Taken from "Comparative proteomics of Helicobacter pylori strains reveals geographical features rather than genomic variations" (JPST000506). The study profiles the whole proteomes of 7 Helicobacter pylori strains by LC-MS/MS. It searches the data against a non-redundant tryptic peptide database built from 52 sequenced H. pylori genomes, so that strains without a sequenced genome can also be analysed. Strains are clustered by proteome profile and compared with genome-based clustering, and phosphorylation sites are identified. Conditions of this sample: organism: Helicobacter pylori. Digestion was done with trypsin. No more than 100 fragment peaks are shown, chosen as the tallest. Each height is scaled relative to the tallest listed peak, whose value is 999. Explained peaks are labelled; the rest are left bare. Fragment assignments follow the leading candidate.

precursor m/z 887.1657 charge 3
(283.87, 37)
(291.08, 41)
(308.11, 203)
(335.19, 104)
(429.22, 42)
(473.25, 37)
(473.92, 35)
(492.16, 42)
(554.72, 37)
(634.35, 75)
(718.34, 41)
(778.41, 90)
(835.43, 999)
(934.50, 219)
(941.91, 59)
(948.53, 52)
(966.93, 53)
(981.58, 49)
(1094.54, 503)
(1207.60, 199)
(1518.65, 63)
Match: VAILPIDRLSEPFESYIVGSIKGR [60%]; alternatively other [40%]
Precursor neutral mass: 2658.475 Da